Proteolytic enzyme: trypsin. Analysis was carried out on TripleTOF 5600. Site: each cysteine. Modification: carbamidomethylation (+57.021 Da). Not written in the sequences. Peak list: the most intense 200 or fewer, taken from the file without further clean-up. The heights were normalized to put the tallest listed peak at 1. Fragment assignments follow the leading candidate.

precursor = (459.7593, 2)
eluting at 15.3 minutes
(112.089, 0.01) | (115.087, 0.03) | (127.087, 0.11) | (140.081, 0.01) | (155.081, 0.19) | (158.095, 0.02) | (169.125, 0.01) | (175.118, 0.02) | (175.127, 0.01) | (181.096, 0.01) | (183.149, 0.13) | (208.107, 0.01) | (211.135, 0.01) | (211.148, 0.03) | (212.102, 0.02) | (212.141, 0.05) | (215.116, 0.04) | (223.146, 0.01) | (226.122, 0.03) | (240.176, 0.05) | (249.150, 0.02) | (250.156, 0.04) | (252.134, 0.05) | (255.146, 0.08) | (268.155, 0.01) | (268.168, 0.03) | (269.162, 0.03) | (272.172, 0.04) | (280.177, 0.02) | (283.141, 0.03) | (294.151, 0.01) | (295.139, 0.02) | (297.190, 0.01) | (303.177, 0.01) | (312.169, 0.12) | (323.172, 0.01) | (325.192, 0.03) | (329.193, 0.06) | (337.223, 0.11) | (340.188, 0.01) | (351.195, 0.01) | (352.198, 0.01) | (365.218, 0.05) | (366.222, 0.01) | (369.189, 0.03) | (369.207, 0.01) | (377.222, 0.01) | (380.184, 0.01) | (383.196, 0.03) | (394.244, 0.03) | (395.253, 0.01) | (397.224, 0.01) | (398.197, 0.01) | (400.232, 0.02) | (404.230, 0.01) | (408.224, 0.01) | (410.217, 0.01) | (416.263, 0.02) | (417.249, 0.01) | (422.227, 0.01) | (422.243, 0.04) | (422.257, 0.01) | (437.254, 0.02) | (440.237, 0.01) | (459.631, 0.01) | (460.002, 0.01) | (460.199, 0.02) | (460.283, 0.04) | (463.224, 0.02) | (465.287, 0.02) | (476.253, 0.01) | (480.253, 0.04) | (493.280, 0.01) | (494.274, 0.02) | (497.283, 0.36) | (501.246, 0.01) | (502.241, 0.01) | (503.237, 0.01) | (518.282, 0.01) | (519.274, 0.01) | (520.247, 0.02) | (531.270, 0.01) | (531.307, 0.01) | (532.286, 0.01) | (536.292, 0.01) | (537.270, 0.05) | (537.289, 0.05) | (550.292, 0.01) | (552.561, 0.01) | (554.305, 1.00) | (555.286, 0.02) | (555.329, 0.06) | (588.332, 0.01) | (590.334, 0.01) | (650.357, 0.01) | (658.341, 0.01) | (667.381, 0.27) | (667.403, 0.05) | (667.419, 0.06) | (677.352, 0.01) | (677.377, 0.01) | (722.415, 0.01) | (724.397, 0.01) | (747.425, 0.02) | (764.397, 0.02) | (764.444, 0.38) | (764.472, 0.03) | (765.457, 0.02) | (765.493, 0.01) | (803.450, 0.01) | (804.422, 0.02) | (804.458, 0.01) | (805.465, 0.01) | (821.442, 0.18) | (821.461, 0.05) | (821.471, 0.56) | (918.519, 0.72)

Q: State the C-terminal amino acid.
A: Arginine, written R.

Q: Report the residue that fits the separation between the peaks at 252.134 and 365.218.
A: Gap of 113.084 observed, consistent with residue mass 113.084 for leucine or isoleucine (L/I).

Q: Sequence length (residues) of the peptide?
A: The peptide is 10 residues long.

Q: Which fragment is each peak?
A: 127.087 -> a2; 155.081 -> b2; 158.095 -> y1-NH3; 175.118 -> y1; 249.150 -> y5^2; 252.134 -> b3; 255.146 -> y2-NH3; 268.168 -> int. GPI; 272.172 -> y2; 283.141 -> int. GPAG; 312.169 -> y3-NH3; 323.172 -> int. PAGP; 329.193 -> y3; 337.223 -> a4; 365.218 -> b4; 366.222 -> b4 isotope; 394.244 -> a5; 400.232 -> y4; 404.230 -> b5-H2O; 422.243 -> b5; 480.253 -> y5-NH3; 493.280 -> int. PIGPAG; 497.283 -> y5; 537.270 -> y6-NH3; 554.305 -> y6; 590.334 -> b7; 650.357 -> y7-NH3; 667.381 -> y7; 747.425 -> y8-NH3; 764.444 -> y8; 821.461 -> y9; 918.519 -> precursor

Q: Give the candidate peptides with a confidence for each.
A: PGPIGPAGPR
Probability correct: 0.90
Next best: GPLPLEHR (confidence 0.05)
More than one peptide fits the precursor and some of the fragments.

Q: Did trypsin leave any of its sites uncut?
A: Zero missed sites.